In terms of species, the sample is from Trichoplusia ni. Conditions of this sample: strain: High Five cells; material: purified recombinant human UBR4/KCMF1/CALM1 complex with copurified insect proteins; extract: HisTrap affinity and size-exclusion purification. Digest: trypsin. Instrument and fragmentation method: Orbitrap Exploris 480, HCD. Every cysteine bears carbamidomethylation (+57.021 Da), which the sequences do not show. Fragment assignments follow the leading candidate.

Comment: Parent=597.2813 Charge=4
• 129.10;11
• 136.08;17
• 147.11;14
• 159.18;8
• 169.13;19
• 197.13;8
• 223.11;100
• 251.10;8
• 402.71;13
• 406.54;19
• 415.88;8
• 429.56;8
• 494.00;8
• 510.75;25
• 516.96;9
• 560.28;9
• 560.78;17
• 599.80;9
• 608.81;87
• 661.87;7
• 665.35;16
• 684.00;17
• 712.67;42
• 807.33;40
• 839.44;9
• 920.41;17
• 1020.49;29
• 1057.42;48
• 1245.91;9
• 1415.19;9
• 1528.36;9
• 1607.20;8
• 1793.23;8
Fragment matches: 147.11 (y1), 402.71 (y7²⁺), 1020.49 (y9), 510.75 (y9²⁺), 560.28 (y10²⁺), 608.81 (y11²⁺), 665.35 (y12²⁺), 712.67 (y19³⁺), 251.10 (b2), 1057.42 (b9), 129.10 (y1-H2O), 599.80 (y11-H2O²⁺), 223.11 (a2), 169.13 (int(PV-CO)), 197.13 (int(PV)), 136.08 (Imm-Y)
Candidates:
#1 SYSGREFDDLPVSEQRAACAK 0.90
Chemical formula: C100H156N30O36S; Theoretical neutral mass: 2385.1019 Da; Explained intensity: 68%; Observed mass: 2385.096 Da